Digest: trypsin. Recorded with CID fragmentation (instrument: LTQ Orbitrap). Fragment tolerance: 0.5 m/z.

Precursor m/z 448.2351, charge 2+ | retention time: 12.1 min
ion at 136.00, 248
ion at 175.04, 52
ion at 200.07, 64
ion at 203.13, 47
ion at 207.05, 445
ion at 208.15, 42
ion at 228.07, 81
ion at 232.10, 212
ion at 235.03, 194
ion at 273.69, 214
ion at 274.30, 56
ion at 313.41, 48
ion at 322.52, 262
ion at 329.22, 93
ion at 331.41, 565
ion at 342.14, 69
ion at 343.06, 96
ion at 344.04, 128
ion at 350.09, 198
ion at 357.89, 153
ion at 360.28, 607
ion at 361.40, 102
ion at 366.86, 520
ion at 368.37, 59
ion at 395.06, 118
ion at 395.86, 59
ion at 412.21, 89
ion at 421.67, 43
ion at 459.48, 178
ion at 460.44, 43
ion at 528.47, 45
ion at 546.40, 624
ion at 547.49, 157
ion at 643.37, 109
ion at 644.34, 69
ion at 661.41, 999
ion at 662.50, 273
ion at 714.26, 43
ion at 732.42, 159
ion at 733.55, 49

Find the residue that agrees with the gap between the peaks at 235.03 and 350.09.
The separation is 115.06, consistent with aspartate (D) at residue mass 115.03.

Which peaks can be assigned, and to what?
175.04 (y1), 232.10 (y2), 360.28 (y3), 546.40 (y5), 273.69 (y5(2+)), 661.41 (y6), 331.41 (y6(2+)), 732.42 (y7), 366.86 (y7(2+)), 235.03 (b2), 350.09 (b3), 528.47 (y5-H2O), 643.37 (y6-H2O), 357.89 (y7-H2O(2+)), 207.05 (a2), 361.40 (y3 iso1), 547.49 (y5 iso1), 662.50 (y6 iso1), 733.55 (y7 iso1)

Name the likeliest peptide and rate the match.
YADSVKGR, 99%

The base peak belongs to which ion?
m/z 661.41 is y6: the last 6 residues (DSVKGR), charge 1+.